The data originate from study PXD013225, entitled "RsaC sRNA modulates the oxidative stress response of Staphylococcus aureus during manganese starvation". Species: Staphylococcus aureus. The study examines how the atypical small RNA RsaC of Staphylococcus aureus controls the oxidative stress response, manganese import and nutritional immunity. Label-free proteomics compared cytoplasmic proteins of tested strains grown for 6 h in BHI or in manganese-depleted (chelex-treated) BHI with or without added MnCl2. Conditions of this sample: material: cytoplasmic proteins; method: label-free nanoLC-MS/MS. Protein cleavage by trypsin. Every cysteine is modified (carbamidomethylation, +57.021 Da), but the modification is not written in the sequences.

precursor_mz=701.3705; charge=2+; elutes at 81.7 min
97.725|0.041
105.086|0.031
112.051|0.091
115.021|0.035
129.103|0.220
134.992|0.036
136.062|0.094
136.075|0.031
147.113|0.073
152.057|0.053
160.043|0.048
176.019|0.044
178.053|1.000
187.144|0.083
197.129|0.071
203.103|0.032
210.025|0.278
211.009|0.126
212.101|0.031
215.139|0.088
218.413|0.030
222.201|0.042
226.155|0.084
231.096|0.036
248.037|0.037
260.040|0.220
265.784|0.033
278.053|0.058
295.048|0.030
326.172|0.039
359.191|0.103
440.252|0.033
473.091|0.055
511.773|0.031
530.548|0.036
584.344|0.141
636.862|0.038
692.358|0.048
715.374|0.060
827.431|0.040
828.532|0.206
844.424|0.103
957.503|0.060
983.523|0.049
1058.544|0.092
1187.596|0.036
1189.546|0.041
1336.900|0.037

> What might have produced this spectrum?
LTETLEMPKPDK 99%

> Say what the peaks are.
y1-H2O 129.103 | y5 584.344 | y7 844.424 | y3 359.191 | y9 1058.544 | b2 215.139 | a2 187.144 | y1 147.113 | b2-H2O 197.129 | y6 715.374 | y8 957.503 | prec-H2O^2+ 692.358 | b3-H2O 326.172 | y10 1187.596

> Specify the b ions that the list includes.
b2.

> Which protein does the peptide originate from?
Fe-S cluster assembly protein SufD (sufD, A0A6G4IRD7), residues 36 to 47 (shared; other genes: 2).